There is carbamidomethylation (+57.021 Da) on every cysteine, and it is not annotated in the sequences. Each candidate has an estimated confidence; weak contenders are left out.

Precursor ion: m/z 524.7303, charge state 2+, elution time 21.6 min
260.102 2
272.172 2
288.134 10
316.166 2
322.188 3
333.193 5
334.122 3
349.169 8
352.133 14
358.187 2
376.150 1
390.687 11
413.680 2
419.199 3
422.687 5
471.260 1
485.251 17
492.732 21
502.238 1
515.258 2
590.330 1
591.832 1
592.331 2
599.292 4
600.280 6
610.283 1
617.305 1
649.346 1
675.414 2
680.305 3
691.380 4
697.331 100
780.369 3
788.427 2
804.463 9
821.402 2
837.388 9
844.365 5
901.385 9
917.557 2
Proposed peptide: FGM[+15.9949]PDYFR
Assignment confidence: 0.99
Close rivals: none
Modified residues: oxidation on M3
Chemical formula: C49H65N11O13S
Intensity explained: 81%
Cleavages seen: 6 of 7
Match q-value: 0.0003
Precursor neutral mass: 1047.446 Da
Stretches of unproven order: F7-R8
Interpreted peaks: 697.331 (y5), 492.732 (p-CH4SO++), 485.251 (y3), 352.133 (b3), 390.687 (y6-CH4SO++), 288.134 (b3-CH4SO), 901.385 (y7), 837.388 (y7-CH4SO), 349.169 (y5++), 600.280 (y4), 422.687 (y6++), 844.365 (y6), 780.369 (y6-CH4SO), 680.305 (y5-NH3), 322.188 (y2), 334.122 (b3-H2O), 413.680 (y6-H2O++), 376.150 (internal PDY)

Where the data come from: Proteolysis was carried out with trypsin. Recorded with HCD fragmentation (instrument: Orbitrap Exploris 480).